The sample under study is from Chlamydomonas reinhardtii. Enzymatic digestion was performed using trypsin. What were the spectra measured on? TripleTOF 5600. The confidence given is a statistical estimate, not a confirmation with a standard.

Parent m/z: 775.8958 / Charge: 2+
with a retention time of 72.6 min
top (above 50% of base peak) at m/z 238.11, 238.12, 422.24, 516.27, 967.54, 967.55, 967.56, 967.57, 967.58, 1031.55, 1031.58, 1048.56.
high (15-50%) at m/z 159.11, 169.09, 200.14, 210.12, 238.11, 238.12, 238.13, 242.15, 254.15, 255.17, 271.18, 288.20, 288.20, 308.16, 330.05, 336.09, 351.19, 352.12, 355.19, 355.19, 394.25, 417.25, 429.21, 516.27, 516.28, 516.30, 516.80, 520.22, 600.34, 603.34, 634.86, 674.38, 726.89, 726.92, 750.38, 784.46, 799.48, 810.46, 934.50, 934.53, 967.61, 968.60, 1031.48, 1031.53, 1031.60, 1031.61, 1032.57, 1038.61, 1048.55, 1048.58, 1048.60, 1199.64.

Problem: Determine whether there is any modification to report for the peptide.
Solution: Reportable modification: yes; phosphorylation on S3 and oxidation on M9.

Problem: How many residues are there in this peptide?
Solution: 14 residues long.

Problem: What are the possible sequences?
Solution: ALS[+79.9663]PAPALM[+15.9949]VSELR - firm, 99%

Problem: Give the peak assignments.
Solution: 1031.55: y9; 422.24: b5-H3PO4; 967.56: y9-CH4SO; 603.34: y5; 516.28: y9++; 750.38: y6; 934.50: y8; 1199.64: y11; 254.15: b3-H3PO4; 288.20: y2; 352.12: b3; 417.25: y3; 520.22: b5; 726.89: p-H3PO4++

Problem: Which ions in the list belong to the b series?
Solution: b3 and b5.

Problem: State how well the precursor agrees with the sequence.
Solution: m/z (calc) = 775.8860; error = +12.6 ppm.